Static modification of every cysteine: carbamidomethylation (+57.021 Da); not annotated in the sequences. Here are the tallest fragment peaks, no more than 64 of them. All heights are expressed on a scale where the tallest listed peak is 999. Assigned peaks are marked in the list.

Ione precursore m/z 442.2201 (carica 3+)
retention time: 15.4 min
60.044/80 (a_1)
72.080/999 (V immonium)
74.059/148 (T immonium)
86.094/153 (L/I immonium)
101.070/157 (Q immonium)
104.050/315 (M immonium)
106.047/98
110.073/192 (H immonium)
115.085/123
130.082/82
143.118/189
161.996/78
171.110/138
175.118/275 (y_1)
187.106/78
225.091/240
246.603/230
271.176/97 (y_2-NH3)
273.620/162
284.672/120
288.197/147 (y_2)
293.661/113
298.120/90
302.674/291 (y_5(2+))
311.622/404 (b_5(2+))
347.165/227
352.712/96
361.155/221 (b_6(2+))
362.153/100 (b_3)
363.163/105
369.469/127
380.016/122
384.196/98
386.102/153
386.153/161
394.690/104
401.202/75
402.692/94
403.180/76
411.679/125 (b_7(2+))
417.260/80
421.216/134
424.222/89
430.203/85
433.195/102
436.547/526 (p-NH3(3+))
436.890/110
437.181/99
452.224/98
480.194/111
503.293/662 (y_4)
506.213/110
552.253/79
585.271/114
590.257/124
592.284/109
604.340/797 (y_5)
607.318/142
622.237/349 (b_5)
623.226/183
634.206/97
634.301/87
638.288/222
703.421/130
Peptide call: SHHEMVTSQIR - firm, 98%
Modifications: none; Molecular formula: C54H89N19O18S; Calculated monoisotopic mass: 1323.6354 Da; Error: +2.3 ppm; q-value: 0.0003; Protein match: Uncharacterized protein (L484_013084, W9RQ59); Residues: 454-464; Measured neutral mass: 1323.638 Da

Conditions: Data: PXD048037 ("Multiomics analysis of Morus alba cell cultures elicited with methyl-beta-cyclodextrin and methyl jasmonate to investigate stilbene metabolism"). Species sampled: Morus alba. Sample details: material: suspension culture cells; extract: total protein, phenol extraction, tryptic digest. Protease for the digest: trypsin. Instrument = 6550 iFunnel Q-TOF LC/MS; fragmentation = CID.